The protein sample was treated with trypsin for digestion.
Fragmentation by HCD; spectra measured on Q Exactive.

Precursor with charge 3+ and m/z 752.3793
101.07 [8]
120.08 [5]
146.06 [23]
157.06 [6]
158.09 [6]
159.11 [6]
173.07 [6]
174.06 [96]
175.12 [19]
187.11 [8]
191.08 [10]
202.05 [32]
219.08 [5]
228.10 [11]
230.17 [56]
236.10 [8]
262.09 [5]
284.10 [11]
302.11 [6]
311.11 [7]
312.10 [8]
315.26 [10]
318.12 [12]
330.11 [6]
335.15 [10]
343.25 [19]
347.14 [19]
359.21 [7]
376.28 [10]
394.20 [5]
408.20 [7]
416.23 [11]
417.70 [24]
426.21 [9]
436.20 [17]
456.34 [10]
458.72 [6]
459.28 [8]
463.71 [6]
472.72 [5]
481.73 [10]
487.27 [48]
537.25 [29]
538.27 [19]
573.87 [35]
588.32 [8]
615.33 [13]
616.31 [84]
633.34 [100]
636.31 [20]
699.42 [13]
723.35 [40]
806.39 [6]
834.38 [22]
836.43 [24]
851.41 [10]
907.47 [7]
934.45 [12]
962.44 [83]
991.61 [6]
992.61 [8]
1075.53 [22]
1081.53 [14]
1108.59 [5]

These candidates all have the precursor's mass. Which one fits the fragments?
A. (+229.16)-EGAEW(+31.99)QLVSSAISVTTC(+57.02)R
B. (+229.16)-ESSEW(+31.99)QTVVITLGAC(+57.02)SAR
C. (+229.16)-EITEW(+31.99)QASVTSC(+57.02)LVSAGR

A, (+229.16)-EGAEW(+31.99)QLVSSAISVTTC(+57.02)R. A count of matched b and y ions gives 16 for A, 2 for B and 2 for C.

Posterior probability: 90%
Interpreted peaks: {"y1": 175.12, "y2": 335.15, "y3": 436.20, "y4": 537.25, "y5": 636.31, "y6": 723.35, "y7": 836.43, "y8": 907.47, "y10": 1081.53, "b1": 359.21, "b2": 416.23, "b3": 487.27, "b4": 616.31, "b5": 834.38, "b6": 962.44, "b7": 1075.53, "y1-NH3": 158.09, "y2-NH3": 318.12, "a3": 459.28, "a4": 588.32, "a5": 806.39, "a6": 934.45, "VS-CO internal": 159.11, "VS internal": 187.11, "TC(+57.02) internal": 262.09, "W(+31.99)Q internal": 347.14, "Q immonium": 101.07, "intact tag": 230.17}